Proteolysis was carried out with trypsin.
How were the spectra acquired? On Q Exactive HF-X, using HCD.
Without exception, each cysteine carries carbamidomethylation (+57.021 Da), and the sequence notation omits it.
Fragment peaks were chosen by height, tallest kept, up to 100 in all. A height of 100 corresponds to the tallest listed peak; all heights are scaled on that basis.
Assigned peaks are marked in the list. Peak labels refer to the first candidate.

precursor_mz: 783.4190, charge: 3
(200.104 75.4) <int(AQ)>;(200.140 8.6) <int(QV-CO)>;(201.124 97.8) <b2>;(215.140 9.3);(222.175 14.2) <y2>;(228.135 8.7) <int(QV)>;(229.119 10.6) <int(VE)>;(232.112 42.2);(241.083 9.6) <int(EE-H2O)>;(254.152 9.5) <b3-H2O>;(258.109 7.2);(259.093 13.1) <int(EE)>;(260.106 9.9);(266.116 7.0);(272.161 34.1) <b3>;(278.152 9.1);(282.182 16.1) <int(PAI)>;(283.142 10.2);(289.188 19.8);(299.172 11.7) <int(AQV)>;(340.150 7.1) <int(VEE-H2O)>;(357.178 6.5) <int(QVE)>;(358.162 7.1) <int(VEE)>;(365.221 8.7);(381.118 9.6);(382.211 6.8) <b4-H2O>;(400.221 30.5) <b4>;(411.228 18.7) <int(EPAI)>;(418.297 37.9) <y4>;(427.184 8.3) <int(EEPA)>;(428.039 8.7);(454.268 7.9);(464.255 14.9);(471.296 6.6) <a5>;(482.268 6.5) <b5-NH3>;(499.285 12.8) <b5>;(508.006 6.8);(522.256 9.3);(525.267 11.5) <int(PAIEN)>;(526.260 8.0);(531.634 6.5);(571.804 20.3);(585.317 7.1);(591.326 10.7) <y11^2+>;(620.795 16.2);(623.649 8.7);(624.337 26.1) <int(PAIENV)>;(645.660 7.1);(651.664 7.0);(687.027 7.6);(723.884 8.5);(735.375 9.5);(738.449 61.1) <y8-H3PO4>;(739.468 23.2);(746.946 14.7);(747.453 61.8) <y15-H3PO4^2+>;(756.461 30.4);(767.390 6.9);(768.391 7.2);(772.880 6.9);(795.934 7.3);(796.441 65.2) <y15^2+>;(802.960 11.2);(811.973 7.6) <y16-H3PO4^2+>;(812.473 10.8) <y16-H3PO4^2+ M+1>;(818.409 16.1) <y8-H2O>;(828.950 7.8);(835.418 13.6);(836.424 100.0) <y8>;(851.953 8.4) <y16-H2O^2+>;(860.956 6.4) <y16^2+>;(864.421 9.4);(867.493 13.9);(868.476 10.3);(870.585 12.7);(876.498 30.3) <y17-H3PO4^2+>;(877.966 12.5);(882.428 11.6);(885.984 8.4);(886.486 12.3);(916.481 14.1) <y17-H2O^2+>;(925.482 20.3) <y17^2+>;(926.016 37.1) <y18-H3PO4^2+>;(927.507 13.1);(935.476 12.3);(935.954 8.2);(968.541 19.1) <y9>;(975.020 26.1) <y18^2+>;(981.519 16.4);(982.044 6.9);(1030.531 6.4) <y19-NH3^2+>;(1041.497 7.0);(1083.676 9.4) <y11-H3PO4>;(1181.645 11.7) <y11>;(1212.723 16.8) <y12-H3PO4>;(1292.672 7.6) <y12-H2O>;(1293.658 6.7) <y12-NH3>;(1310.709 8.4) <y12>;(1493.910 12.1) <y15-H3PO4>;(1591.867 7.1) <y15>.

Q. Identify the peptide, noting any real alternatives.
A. {"SLAQVEEPAIENVK(+4.03)PPGS(+79.97)PVAK(+4.03)": "firm, 99%"}

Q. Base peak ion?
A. m/z 836.424: y8, the last 8 residues (PPGSPVAK), charge 1+.